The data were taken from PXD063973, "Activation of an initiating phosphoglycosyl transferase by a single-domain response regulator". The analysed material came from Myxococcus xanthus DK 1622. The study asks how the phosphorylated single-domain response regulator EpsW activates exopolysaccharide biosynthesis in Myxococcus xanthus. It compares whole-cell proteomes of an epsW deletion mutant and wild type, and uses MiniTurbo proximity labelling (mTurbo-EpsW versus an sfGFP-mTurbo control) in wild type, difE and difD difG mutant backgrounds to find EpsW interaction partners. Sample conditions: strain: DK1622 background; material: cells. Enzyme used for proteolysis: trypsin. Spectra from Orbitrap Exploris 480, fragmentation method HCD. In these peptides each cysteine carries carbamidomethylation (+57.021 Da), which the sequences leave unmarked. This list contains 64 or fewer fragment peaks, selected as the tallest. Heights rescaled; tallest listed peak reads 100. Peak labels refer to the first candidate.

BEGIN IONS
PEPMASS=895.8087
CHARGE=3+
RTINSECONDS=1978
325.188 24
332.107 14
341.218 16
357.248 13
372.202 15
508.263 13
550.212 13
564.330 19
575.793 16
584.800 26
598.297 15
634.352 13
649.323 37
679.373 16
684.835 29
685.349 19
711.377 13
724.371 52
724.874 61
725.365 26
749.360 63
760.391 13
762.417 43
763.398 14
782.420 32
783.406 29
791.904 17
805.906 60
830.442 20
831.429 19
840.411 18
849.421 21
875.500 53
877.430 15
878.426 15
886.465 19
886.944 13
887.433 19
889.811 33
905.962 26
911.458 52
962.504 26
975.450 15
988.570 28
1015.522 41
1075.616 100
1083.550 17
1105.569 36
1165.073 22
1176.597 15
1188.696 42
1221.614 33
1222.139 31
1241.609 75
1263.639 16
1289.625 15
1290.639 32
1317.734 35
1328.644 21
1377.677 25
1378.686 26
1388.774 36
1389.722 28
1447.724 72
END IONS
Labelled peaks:
y3 +LPK	357.25
y5 +NY	634.35
y6 +Q	762.42
y7 +L	875.50
y8 +I	988.57
y9 +S	1075.62
y10 +I	1188.70
y11 +E	1317.73
y12 +A	1388.77
b4	372.20
b6 +PE	598.30
b7 +L	711.38
b8 +A	782.42
b9 +E	911.46
b11 2+ +KE	584.80
b12 2+ +E	649.32
b13 2+ +A	684.84
b14 2+ +E	749.36
b15 2+ +I	805.91
b16 2+ +S	849.42
b17 2+ +I	905.96
b18 2+ +L	962.50
b20 2+ +QN	1083.55
b21 2+ +Y	1165.07
b22 2+ +L	1221.61
b11-H2O 2+	575.79
b16-H2O 2+	840.41
precursor-H2O 3+	889.81
Proposed peptide: TGGRPELAEKEEAEISILQNYLPK, 0.99
Mods: none | Matched intensity: 50% | Bond coverage: 17 of 23 | Protein match: GatB/Yqey domain protein (MXAN_5202, Q1D1W8) | Taxon: Myxococcus xanthus | Observed mass: 2684.404 Da
Further peaks fit a co-eluting peptide: FADESPEPSLDELWR/2 at m/z 895.91, with b5 550.21, y6 831.43, y8 1015.52, y10 1241.61, y11 1328.64